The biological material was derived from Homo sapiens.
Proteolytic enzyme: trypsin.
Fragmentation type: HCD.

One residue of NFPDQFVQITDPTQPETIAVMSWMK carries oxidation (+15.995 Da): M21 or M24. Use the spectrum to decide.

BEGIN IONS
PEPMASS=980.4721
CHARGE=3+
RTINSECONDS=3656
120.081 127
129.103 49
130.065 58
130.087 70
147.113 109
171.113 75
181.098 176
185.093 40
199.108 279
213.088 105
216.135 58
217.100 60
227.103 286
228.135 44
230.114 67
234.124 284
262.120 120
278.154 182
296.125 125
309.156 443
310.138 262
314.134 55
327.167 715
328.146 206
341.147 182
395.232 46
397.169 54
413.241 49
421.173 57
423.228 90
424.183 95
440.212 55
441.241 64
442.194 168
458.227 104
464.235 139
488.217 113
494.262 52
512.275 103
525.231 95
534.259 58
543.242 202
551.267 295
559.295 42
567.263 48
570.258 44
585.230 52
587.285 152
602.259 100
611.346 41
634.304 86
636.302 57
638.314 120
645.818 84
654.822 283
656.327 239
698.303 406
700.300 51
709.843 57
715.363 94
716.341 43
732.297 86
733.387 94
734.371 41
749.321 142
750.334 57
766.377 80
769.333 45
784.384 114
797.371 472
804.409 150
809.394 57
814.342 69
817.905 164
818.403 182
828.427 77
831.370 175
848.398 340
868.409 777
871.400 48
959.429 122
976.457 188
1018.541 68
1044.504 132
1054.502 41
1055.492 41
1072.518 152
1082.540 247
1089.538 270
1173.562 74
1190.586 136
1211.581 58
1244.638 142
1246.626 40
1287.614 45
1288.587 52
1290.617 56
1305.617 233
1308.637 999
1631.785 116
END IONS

M21 bears the modification, and the peptide is NFPDQFVQITDPTQPETIAVM[Oxidation]SWMK. With the modification on M21 there is a fit to y2 at 278.154, y3 at 464.235 and y4 at 551.267; with it on M24 there is not.

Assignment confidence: high
Fragment ions:
- y11, 1308.637
- y7, 868.409
- int PTQ, 327.167
- y6, 797.371
- int PTQ-H2O, 309.156
- y5, 698.303
- b7, 848.398
- y4, 551.267
- int PE, 227.103
- a2, 234.124
- y11(2+), 654.822
- int PT, 199.108
- b9, 1089.538
- y9, 1082.540
- b11, 1305.617
- b8, 976.457
- y14(2+) iso1, 818.403
- int PDQ, 341.147
- y2, 278.154
- int PT-H2O, 181.098
- b7-NH3, 831.370
- int DPTQ, 442.194
- y14(2+), 817.905
- b9-NH3, 1072.518
- int PDQFV, 587.285
- y7-CH4SO, 804.409
- y11-CH4SO, 1244.638
- y3, 464.235
- b10, 1190.586
- immonium F, 120.081
- int TDP-H2O, 296.125
- b8-NH3, 959.429
- b2, 262.120
- b14, 1631.785
- int FPDQ, 488.217
- y1, 147.113
- int PD, 213.088
- int QITD, 458.227
- int PETIA, 512.275
- b5, 602.259
- y5-CH4SO, 634.304
- b6-NH3, 732.297
- y11-H2O(2+), 645.818
- int AV, 171.113
- b10-NH3, 1173.562
- y1-NH3, 130.087
- y9-CH4SO, 1018.541
- int TQ, 230.114
- y10, 1211.581
- y12-H2O(2+), 709.843
- y14-NH3(2+), 809.394
- y11-H2O, 1290.617
- int TDP, 314.134
- b11-NH3, 1288.587
- b5-NH3, 585.230
- y1-H2O, 129.103
- b11-H2O, 1287.614
- int VQ, 228.135
- int PETIAV, 611.346
- int PD-CO, 185.093